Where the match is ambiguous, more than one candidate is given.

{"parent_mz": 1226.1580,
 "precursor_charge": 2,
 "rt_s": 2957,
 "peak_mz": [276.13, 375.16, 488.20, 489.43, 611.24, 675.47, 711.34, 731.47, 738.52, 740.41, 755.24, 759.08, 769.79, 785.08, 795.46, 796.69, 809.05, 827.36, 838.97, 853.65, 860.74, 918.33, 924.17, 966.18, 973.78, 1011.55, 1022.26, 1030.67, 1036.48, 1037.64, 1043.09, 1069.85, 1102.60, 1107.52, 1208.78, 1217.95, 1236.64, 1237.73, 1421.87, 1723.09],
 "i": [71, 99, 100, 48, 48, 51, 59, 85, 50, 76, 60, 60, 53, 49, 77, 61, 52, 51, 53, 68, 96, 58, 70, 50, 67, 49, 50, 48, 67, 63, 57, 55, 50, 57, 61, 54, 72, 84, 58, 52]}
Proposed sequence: ALEEPVRQIAENAGLEGSVIVEK
Confidence: 99%
PTMs: none
Elemental formula: C106H179N29O37
Calculated mass: 2450.3017 Da
Precursor error: -0.1 ppm
Share of listed intensity explained: 37%
Bond coverage: 11 of 22
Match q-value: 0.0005
Source protein: Chaperonin GroEL (groEL, B8I5W0)
Position in protein: 445-467
Precursor neutral mass: 2450.301 Da
Ion assignments: y4 488.20, y3 375.16, y7 731.47, b7 795.46, b11 1236.64, y2 276.13, b9 1036.48, y9 973.78, b13 1421.87, b10 1107.52, y20++ 1069.85, p-NH3++ 1217.95, y10 1030.67

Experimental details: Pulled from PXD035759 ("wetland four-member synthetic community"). Experimental condition: organism: Ruminiclostridium cellulolyticum + Desulfovibrio vulgaris + Methanospirillum hungatei + Methanosaeta concilii; strain: H10 + Hildenborough + JF-1 + GP6; material: cells (quad-culture cell pellet); medium: modified VM medium with 10 g/L cellulose. Peptides were produced with trypsin as the protease. The measurements used LTQ Orbitrap Elite as the mass spectrometer and HCD for fragmentation. MS2 resolution: low (0.5 m/z tolerance).